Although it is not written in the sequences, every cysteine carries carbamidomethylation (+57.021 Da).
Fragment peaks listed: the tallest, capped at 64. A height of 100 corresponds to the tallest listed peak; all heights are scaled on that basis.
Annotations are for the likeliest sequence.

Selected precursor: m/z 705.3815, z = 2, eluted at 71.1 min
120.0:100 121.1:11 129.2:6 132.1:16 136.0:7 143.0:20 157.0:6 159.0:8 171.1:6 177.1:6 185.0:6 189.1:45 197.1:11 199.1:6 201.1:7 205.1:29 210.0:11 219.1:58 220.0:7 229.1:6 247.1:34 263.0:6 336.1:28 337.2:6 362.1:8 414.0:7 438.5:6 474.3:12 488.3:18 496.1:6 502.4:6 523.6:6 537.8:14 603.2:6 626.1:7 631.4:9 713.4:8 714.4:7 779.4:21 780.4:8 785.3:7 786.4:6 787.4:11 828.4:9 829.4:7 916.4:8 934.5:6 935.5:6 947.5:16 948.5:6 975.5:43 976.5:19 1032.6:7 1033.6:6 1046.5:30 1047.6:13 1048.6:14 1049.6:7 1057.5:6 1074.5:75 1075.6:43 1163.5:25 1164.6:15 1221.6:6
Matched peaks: 132.1: y1 +L, 189.1: y2 +G, 336.1: y3 +F, 631.4: y6 +PVV, 787.4: y7 +R, 934.5: y8 +F, 1048.6: y9 +N, 1163.5: y10 +D, 247.1: b2 +VF, 362.1: b3 +D, 779.4: b6 +NFR, 975.5: b8 +PV, 488.3: b8^2+, 1074.5: b9 +V, 537.8: b9^2+, 1221.6: b10 +F, 171.1: y2-H2O, 916.4: y8-H2O, 229.1: b2-H2O, 1057.5: b9-NH3, 219.1: a2, 1046.5: a9, 120.0: imm(F), 780.4: b6 iso1, 976.5: b8 iso1, 1049.6: y9 iso1, 1075.6: b9 iso1, 1164.6: y10 iso1
First choice: VFDNFRPVVFGL
Probability: 99%
Modified residues: none | Chemical formula: C69H100N16O16 | Error: -1.3 ppm | Cleavages seen: 9 of 11 | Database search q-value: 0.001 | From protein: Importin subunit beta-4 (KAP123, P40069) | Location: 860-871 | Species: Saccharomyces cerevisiae | Neutral mass: 1408.748 Da

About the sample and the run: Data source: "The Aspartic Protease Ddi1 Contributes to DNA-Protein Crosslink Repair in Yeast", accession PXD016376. Species sampled: Saccharomyces cerevisiae. Chromatin pellets in 8 M urea, reduced/alkylated, Benzonase plus LysC then trypsin digestion, C18 desalting; 50 cm C18 nano-LC (nLC1000) on Orbitrap Fusion, HCD/EThcD fragmentation, ion-trap MS/MS, SILAC quantification. Experimental condition: material: chromatin fraction. Proteolysis was carried out with trypsin. MS instrument: Orbitrap Fusion | fragmentation: HCD. Expect fragment mass errors of up to 0.5 m/z.